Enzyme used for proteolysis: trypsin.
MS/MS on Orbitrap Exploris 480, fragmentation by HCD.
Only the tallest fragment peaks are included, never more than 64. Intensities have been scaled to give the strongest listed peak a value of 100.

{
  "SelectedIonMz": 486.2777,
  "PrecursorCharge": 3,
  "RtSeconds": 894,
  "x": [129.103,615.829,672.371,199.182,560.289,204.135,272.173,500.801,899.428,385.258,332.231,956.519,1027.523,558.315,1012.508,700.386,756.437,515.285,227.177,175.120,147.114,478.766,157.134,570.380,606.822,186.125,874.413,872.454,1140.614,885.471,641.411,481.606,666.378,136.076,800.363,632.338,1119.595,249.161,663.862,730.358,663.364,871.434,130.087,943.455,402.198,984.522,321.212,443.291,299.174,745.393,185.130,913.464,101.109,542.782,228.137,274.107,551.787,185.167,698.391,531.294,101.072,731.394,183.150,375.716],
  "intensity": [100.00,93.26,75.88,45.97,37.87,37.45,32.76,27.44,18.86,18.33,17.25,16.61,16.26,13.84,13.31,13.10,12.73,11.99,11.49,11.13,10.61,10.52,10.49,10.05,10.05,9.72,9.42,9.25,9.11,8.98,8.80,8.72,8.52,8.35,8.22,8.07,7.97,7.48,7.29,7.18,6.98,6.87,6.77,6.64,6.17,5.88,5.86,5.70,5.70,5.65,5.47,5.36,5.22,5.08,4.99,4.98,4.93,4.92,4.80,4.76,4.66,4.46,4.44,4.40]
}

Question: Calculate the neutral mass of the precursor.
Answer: 1455.811 Da, i.e. (m/z − 1.00728) × 3.

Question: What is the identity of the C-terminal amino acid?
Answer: Residue: lysine (K).

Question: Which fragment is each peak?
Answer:
ion	m/z
y1	147.114
y2	204.135
y3	332.231
y8++	443.291
y9++	500.801
y10++	558.315
y11++	615.829
y12++	672.371
b2	227.177
y1-H2O	129.103
y1-NH3	130.087
y2-H2O	186.125
y11-H2O++	606.822
y12-H2O++	663.364
y12-NH3++	663.862
a2	199.182
int(INA)	299.174
Imm-K	101.109

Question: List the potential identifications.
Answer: ILDDDRINAVKGK (almost certain)

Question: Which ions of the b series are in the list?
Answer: b2.

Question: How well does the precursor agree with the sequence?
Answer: The mass error is +4.6 ppm, as the calculated m/z is 486.2755.

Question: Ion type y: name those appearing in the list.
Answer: y1, y2, y3, y8, y9, y10, y11 and y12.

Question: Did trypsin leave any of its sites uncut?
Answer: After R6 and K11; 2 in total.